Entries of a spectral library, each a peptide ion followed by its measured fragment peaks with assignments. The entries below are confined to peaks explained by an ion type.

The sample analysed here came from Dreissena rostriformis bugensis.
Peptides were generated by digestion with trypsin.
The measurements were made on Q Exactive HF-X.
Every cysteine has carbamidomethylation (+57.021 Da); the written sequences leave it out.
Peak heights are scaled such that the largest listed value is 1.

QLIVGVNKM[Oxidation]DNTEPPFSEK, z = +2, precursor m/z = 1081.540
129.10 0.05 y1-H2O
147.11 0.05 y1
214.15 0.10 a2
224.14 0.04 b2-H2O
242.15 0.18 b2
337.22 0.04 b3-H2O
338.21 0.06 b3-NH3
342.18 0.04 int(PPF)
355.23 0.18 b3
363.19 0.08 y3
429.21 0.04 int(PPFS)
437.28 0.05 b4-NH3
454.30 0.04 b4
494.30 0.05 b5-NH3
558.25 0.06 int(PPFSE)
607.31 0.12 y5
686.35 0.12 y6-H2O
704.36 1.00 y6
904.42 0.05 y16(2+)
1048.49 0.05 y9
1049.54 0.10 precursor-CH4SO(2+)
1072.53 0.03 precursor-H2O(2+)
1073.03 0.13 precursor-NH3(2+)
1163.52 0.03 y10
1488.70 0.03 y13-CH4SO
1552.69 0.04 y13
1644.77 0.04 y15-CH4SO
1708.78 0.04 y15
Reliability: 99%

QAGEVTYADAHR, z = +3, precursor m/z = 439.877
101.07 0.11 a1
102.06 0.21 imm E
110.07 0.39 imm H
129.07 0.07 int(AG)
136.08 1.00 imm Y
158.09 0.06 y1-NH3
159.08 0.11 int(GE-CO)
172.11 0.08 a2
173.13 0.10 int(VT-CO)
175.12 0.51 y1
182.09 0.10 b2-H2O
183.08 0.14 b2-NH3
183.11 0.08 int(VT-H2O)
187.07 0.36 int(GE)
201.12 0.12 int(VT)
237.12 0.28 int(TY-CO)
239.11 0.05 b3-H2O
258.11 0.07 int(AGE)
265.12 0.07 int(TY)
285.14 0.07 y5(2+)
286.14 0.05 int(GEV)
312.18 0.09 y2
366.19 0.05 y3-NH3
366.67 0.07 y6(2+)
368.16 0.24 b4-H2O
369.15 0.07 b4-NH3
383.22 0.53 y3
417.20 0.05 y7(2+)
467.23 0.15 b5-H2O
498.24 0.46 y4
568.27 0.10 b6-H2O
569.28 0.72 y5
732.35 0.41 y6
833.39 0.18 y7
Reliability: 99%